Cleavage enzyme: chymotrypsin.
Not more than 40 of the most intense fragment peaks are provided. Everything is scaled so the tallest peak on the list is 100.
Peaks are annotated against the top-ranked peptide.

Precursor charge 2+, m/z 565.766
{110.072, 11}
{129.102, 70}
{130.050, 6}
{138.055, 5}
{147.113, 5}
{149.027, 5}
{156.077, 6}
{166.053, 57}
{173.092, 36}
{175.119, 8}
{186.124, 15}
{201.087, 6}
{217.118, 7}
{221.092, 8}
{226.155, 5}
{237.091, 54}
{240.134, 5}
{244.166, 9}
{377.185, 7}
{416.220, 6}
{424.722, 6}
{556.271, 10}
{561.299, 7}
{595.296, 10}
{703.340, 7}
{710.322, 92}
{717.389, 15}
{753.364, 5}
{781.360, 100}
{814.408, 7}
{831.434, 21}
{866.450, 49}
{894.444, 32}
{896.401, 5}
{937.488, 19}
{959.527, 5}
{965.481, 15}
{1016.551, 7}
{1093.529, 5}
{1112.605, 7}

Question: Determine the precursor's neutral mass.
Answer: Take the m/z, subtract 1.00728, multiply what remains by 2, and you get 1129.517 Da.

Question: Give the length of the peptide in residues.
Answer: Its length is 10 residues.

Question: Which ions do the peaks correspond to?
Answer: {"y1 +M[Oxidation]": 166.053, "y2 +A": 237.091, "b5": 595.296, "b6 +D": 710.322, "b7 +A": 781.360, "b8 +I": 894.444, "b9 +A": 965.481, "y2-CH4SO": 173.092, "a7": 753.364, "a8": 866.450, "a9": 937.488, "immonium H": 110.072}

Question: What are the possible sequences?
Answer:
  RVHSDDAIAM[Oxidation] [0.99]

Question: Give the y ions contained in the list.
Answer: y1 and y2.

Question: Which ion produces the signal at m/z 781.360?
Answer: Identity of m/z 781.360: b7 - the first 7 residues (RVHSDDA), charge 1+.

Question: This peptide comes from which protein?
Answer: Bifunctional L-3-cyanoalanine synthase/cysteine synthase (cysl-2, O45679), residues 246 to 255.

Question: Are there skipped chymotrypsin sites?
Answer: No site was missed.